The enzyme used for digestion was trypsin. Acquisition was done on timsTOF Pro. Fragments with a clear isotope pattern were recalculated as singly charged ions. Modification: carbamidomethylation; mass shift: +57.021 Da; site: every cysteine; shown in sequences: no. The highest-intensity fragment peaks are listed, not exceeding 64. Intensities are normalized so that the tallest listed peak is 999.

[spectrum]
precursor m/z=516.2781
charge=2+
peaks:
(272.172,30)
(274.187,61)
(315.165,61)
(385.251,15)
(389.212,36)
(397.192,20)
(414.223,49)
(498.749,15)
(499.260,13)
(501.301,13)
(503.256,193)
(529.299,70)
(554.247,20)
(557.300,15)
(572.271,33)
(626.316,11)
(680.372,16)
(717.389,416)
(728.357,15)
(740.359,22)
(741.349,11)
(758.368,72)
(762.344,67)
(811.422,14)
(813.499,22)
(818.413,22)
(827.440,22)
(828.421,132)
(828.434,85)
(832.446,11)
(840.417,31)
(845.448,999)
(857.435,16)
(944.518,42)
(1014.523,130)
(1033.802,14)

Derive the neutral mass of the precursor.
Evaluating 2 × (m/z − 1.00728) gives 1030.542 Da.

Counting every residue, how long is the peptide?
Its length is 8 residues.

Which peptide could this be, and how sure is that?
SVQK[hydroxyisobutyryl]NDVR
Assignment confidence: 90%

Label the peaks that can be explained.
274.19 (y2) | 315.17 (b3) | 389.21 (y3) | 414.22 (y6-H2O²⁺) | 501.30 (a4) | 503.26 (y4) | 529.30 (b4) | 572.27 (internal QK[hydroxyisobutyryl]ND) | 626.32 (b5-NH3) | 717.39 (y5) | 740.36 (b6-H2O) | 741.35 (b6-NH3) | 758.37 (b6) | 827.44 (y6-H2O) | 828.42 (y6-NH3) | 840.42 (b7-NH3) | 845.45 (y6) | 857.44 (b7) | 944.52 (y7)

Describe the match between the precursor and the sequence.
The theoretical m/z is 516.2776, which gives an error of +0.9 ppm.

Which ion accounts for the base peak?
Ion y6 is the peak at m/z 845.448: the last 6 residues (QKNDVR), charge 1+.